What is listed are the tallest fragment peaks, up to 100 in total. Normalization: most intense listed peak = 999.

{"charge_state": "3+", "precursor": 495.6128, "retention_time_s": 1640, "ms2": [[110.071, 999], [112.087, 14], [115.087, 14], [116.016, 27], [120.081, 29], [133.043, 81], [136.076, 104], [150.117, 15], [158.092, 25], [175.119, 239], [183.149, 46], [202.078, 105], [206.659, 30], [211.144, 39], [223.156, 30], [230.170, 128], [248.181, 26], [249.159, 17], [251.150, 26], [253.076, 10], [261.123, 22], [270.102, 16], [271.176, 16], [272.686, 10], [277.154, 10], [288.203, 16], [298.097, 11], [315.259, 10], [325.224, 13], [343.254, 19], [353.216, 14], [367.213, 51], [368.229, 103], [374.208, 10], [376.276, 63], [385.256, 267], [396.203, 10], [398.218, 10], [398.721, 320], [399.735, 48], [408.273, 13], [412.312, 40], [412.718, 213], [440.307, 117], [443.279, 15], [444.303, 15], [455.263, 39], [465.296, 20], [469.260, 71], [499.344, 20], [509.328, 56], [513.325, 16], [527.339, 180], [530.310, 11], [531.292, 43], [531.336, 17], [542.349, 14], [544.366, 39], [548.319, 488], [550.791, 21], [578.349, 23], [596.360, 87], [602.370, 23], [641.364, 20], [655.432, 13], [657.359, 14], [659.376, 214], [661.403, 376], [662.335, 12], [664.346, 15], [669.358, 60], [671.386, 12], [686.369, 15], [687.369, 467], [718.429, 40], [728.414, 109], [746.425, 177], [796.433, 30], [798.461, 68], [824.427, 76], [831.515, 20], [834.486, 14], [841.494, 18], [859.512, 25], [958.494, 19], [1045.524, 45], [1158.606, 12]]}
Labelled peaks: 175.119 is y(1); 288.203 is y(2); 385.256 is y(3); 548.319 is y(4); 661.403 is y(5); 798.461 is y(6); 399.735 is y(6)^2; 958.494 is y(7); 1045.524 is y(8); 1158.606 is y(9); 440.307 is b(2); 527.339 is b(3); 687.369 is b(4); 824.427 is b(5); 412.718 is b(5)^2; 469.260 is b(6)^2; 550.791 is b(7)^2; 158.092 is y(1)-NH3; 271.176 is y(2)-NH3; 368.229 is y(3)-NH3; 530.310 is y(4)-H2O; 531.292 is y(4)-NH3; 509.328 is b(3)-H2O; 669.358 is b(4)-H2O; 412.312 is a(2); 499.344 is a(3); 659.376 is a(4); 796.433 is a(5); 183.149 is internal PI-CO; 211.144 is internal PI; 223.156 is internal HL-CO; 249.159 is internal LY-CO; 251.150 is internal HL; 261.123 is internal YP; 270.102 is internal C(cam)H-CO; 277.154 is internal LY; 298.097 is internal C(cam)H; 374.208 is internal LYP; 110.071 is immonium H; 112.087 is immonium R-NH3; 133.043 is immonium C(cam); 136.076 is immonium Y; 230.170 is cleaved tag
Ranked matches: {"(tmt)-PISC(cam)HLYPIR": "99%"}
Chemical formula: C65[13C]4H110N17[15N]O16S; Calculated monoisotopic mass: 1483.8172 Da; Error: -0.5 ppm; Intensity explained: 75%; Bond coverage: 9 of 9; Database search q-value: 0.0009; Neutral mass: 1483.817 Da; Order not shown by the fragments: none

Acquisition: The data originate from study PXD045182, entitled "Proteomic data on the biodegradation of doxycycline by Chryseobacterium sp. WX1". The sample derives from Chryseobacterium sp. P567. Sample details: strain: WX1; material: cells; time: 24 h; medium: doxycycline degradation medium. The peptides result from digestion with trypsin. Mass spectrometer Orbitrap Exploris 480, fragmentation HCD.